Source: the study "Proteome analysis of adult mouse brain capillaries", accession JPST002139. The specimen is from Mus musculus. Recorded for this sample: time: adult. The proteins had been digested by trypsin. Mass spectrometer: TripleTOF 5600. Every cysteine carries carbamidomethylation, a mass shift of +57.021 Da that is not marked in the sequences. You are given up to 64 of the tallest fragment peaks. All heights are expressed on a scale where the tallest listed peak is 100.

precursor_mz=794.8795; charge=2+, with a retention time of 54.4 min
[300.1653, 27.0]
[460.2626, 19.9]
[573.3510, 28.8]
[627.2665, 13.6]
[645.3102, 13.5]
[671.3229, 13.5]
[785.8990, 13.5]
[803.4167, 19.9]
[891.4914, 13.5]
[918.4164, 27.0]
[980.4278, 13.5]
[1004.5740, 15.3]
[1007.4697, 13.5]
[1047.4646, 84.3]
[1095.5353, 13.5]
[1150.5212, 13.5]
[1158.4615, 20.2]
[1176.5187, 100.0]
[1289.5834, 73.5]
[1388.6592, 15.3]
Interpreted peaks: y3 at 460.2626 | y4 at 573.3510 | y10 2+ at 645.3102 | b6 at 671.3229 | y6 at 803.4167 | y7 at 918.4164 | y8 at 1047.4646 | y9 at 1176.5187 | y10 at 1289.5834 | y11 at 1388.6592
Assignment: EAVLEEDDDLWVR
Estimated probability: 0.99
Precursor error: +1.7 ppm; Backbone bonds with an ion: 8 of 12; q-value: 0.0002; Organism: Mus musculus